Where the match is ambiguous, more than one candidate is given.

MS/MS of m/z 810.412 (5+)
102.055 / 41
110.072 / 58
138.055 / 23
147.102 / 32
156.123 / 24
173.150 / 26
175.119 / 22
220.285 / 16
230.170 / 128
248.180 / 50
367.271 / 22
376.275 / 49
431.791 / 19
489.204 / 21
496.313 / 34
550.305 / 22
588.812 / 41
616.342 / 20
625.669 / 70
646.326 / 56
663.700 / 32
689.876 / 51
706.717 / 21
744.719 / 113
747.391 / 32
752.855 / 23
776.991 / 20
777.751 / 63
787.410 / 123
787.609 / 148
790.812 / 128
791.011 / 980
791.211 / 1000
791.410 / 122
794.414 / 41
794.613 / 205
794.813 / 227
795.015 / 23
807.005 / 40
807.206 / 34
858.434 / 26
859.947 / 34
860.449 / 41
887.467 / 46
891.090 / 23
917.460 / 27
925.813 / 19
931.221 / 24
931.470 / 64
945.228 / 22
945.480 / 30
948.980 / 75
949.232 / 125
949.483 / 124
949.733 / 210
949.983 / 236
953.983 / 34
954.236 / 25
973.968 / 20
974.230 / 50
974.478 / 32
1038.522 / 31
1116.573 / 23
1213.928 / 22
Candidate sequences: {"[+229.1629]-EEK[+229.1629]ESDDK[+229.1629]PEIEDVGS[+79.9663]DEEEEEK[+229.1629]K[+229.1629]": 0.99}
Modified residues: a TMT 6/10/11-plex tag on the N-terminus, a TMT 6/10/11-plex tag on K3, a TMT 6/10/11-plex tag on K8, phosphorylation on S16, a TMT 6/10/11-plex tag on K23 and a TMT 6/10/11-plex tag on K24 | Chemical formula: C154[13C]20H281N33[15N]5O68P | Matched intensity: 20% | Backbone bonds with an ion: 12 of 23 | Protein: Heat shock protein HSP 90-alpha (Hsp90aa1, P07901) | Measured neutral mass: 4047.024 Da
Ion assignments: imm(E) (102.055), tag ion (230.170), y2++ (367.271), y1+ (376.275), y3++ (431.791), y4++ (496.313), b8+++ (550.305), b6++ (588.812), b10+++ (625.669), b7++ (646.326), y7++ (689.876), b13+++ (744.719), y8++ (747.391), b14+++ (777.751), p-H3PO4^5 (790.812), p-NH3^5 (807.005), p-NH3^5 13C (807.206), y11-H3PO4++ (859.947), y11-H3PO4++ 13C (860.449), y12-H3PO4++ (917.460), y14-H3PO4++ (1038.522), b13++ (1116.573)

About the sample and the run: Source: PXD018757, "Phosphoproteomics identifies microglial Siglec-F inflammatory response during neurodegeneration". The specimen is from Mus musculus. The sample: method: TMT labelled, phosphopeptide enrichment, LC-MS/MS. Cleaved with trypsin. Fragmentation type: HCD.